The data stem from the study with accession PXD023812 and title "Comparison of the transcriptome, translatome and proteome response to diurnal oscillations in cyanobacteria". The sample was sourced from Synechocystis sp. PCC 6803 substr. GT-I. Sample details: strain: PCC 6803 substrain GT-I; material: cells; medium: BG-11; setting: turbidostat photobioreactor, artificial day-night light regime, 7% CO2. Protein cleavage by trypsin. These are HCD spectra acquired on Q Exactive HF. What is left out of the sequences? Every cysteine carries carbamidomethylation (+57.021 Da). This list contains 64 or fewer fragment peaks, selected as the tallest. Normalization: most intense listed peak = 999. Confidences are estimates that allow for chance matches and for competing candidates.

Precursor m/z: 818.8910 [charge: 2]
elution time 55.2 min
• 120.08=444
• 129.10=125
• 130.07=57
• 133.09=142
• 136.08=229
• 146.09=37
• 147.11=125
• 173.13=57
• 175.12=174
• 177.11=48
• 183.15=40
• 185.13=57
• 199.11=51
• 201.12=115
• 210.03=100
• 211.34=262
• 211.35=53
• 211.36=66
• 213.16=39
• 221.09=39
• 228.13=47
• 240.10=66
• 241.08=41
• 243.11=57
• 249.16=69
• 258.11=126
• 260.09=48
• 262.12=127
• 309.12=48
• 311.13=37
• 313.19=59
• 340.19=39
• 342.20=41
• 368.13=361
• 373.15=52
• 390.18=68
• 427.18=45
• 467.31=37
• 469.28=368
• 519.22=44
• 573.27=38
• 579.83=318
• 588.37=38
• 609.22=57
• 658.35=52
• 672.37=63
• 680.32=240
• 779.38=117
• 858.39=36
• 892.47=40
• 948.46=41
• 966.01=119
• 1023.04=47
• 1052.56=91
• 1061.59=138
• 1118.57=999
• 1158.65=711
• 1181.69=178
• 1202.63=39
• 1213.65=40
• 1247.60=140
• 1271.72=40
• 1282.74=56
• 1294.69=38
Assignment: FNQEPELVGFWDR (confidence 99%)
Modified residues: none | Formula: C76H105N19O22 | Precursor mass error: -0.4 ppm | Bond coverage: 7 of 12 | Taxon: Synechocystis sp. | Neutral mass: 1635.767 Da | Stretches of unproven order: F1-N2, P5-E6, G9-D12
Assignments: imm. F at 120.08, y1 at 175.12, b2 at 262.12, internal PEL at 340.19, internal ELV at 342.20, b3-NH3 at 373.15, b3 at 390.18, b4 at 519.22, y5 at 680.32, y6 at 779.38, b7 at 858.39, y7 at 892.47, y9 at 1118.57, y10 at 1247.60